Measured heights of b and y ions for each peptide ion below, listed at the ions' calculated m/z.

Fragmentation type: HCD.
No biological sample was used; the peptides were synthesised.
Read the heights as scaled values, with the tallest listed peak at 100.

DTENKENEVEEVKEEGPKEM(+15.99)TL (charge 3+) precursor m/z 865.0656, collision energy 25
Mz 217.082 Int 27 <b2>; Mz 233.150 Int 33 <y2>; Mz 380.185 Int 33 <y3>; Mz 460.167 Int 27 <b4>;
Mz 480.699 Int 27 <b8++>; Mz 589.292 Int 47 <y10++>; Mz 594.754 Int 47 <b10++>; Mz 638.826 Int 47 <y11++>;
Mz 659.276 Int 53 <b11++>; Mz 703.348 Int 33 <y12++>; Mz 717.305 Int 27 <b6>; Mz 734.375 Int 47 <y6>;
Mz 767.869 Int 47 <y13++>; Mz 791.397 Int 100 <y7>; Mz 817.403 Int 47 <y14++>; Mz 831.348 Int 20 <b7>;
Mz 837.379 Int 100 <b14++>; Mz 901.900 Int 80 <b15++>; Mz 920.439 Int 53 <y8>; Mz 930.411 Int 53 <b16++>;
Mz 938.946 Int 33 <y16++>; Mz 960.391 Int 53 <b8>; Mz 1003.467 Int 93 <y17++>; Mz 1042.985 Int 47 <b18++>;
Mz 1049.482 Int 73 <y9>; Mz 1059.459 Int 27 <b9>; Mz 1067.515 Int 40 <y18++>; Mz 1107.506 Int 47 <b19++>;
Mz 1124.536 Int 53 <y19++>; Mz 1177.577 Int 47 <y10>; Mz 1188.501 Int 20 <b10>; Mz 1317.544 Int 27 <b11>

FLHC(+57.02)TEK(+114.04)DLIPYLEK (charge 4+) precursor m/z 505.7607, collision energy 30
Mz 147.113 Int 10 <y1>; Mz 261.160 Int 3 <b2>; Mz 276.155 Int 9 <y2>; Mz 325.181 Int 47 <y5++>;
Mz 389.239 Int 18 <y3>; Mz 394.673 Int 3 <b6++>; Mz 398.219 Int 9 <b3>; Mz 420.201 Int 2 <b9+++>;
Mz 515.742 Int 3 <b7++>; Mz 552.303 Int 20 <y4>; Mz 558.249 Int 3 <b4>; Mz 573.256 Int 10 <b8++>;
Mz 587.294 Int 4 <y13+++>; Mz 629.798 Int 21 <b9++>; Mz 649.356 Int 100 <y5>; Mz 659.297 Int 3 <b5>;
Mz 686.340 Int 3 <b10++>; Mz 788.340 Int 8 <b6>; Mz 1030.477 Int 4 <b7>; Mz 1145.504 Int 4 <b8>;
Mz 1258.589 Int 1 <b9>

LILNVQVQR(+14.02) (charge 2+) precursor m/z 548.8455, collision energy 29
Mz 189.135 Int 7 <y1>; Mz 227.175 Int 54 <b2>; Mz 317.193 Int 9 <y2>; Mz 322.198 Int 1 <y5++>;
Mz 340.259 Int 4 <b3>; Mz 379.219 Int 2 <y6++>; Mz 416.262 Int 15 <y3>; Mz 435.761 Int 10 <y7++>;
Mz 454.302 Int 4 <b4>; Mz 492.303 Int 1 <y8++>; Mz 544.320 Int 44 <y4>; Mz 553.371 Int 3 <b5>;
Mz 643.389 Int 28 <y5>; Mz 757.432 Int 61 <y6>; Mz 870.516 Int 100 <y7>; Mz 983.600 Int 4 <y8>

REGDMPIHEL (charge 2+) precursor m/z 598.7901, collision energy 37
Mz 132.102 Int 5 <y1>; Mz 343.650 Int 4 <b6++>; Mz 398.203 Int 19 <y3>; Mz 458.199 Int 61 <b4>;
Mz 468.721 Int 8 <b8++>; Mz 533.243 Int 6 <b9++>; Mz 589.240 Int 55 <b5>; Mz 686.293 Int 9 <b6>;
Mz 799.377 Int 100 <b7>; Mz 936.436 Int 4 <b8>

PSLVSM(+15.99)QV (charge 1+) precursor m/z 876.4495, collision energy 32
Mz 185.092 Int 26 <b2>; Mz 246.145 Int 41 <y2>; Mz 298.176 Int 100 <b3>; Mz 393.180 Int 27 <y3>;
Mz 397.245 Int 50 <b4>; Mz 480.212 Int 31 <y4>; Mz 484.277 Int 22 <b5>; Mz 579.281 Int 9 <y5>;
Mz 631.312 Int 9 <b6>; Mz 692.365 Int 5 <y6>; Mz 759.371 Int 16 <b7>; Mz 779.397 Int 2 <y7>

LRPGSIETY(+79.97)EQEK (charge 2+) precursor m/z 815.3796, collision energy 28
Mz 147.113 Int 20 <y1>; Mz 270.192 Int 65 <b2>; Mz 276.155 Int 19 <y2>; Mz 404.214 Int 5 <y3>;
Mz 533.257 Int 5 <y4>; Mz 624.383 Int 14 <b6>; Mz 677.806 Int 5 <b11++>; Mz 680.787 Int 21 <y11++>;
Mz 742.327 Int 18 <b12++>; Mz 753.425 Int 17 <b7>; Mz 854.473 Int 9 <b8>; Mz 877.334 Int 8 <y6>;
Mz 1097.503 Int 7 <b9>; Mz 1226.545 Int 29 <b10>; Mz 1354.604 Int 33 <b11>; Mz 1360.567 Int 100 <y11>;
Mz 1483.646 Int 33 <b12>

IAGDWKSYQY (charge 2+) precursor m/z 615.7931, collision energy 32
Mz 182.081 Int 56 <y1>; Mz 185.128 Int 100 <b2>; Mz 242.150 Int 7 <b3>; Mz 310.140 Int 10 <y2>;
Mz 357.177 Int 11 <b4>; Mz 543.256 Int 13 <b5>; Mz 688.330 Int 29 <y5>; Mz 874.409 Int 48 <y6>;
Mz 921.446 Int 20 <b8>; Mz 989.436 Int 23 <y7>; Mz 1046.458 Int 72 <y8>; Mz 1049.505 Int 11 <b9>;
Mz 1117.495 Int 59 <y9>

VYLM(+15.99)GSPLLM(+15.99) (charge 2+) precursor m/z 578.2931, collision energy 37
Mz 166.053 Int 100 <y1>; Mz 263.139 Int 14 <b2>; Mz 279.137 Int 35 <y2>; Mz 376.223 Int 7 <b3>;
Mz 489.274 Int 10 <y4>; Mz 523.258 Int 3 <b4>; Mz 667.312 Int 3 <b6>; Mz 764.365 Int 2 <b7>

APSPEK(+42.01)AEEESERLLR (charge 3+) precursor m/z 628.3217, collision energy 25
Mz 169.097 Int 22 <b2>; Mz 175.119 Int 1 <y1>; Mz 256.129 Int 22 <b3>; Mz 279.198 Int 2 <y4++>;
Mz 387.235 Int 4 <y6++>; Mz 451.756 Int 5 <y7++>; Mz 516.278 Int 5 <y8++>; Mz 580.799 Int 2 <y9++>;
Mz 616.318 Int 11 <y10++>; Mz 701.370 Int 14 <y11++>; Mz 765.892 Int 6 <y12++>; Mz 814.418 Int 100 <y13++>;
Mz 857.934 Int 78 <y14++>; Mz 906.460 Int 10 <y15++>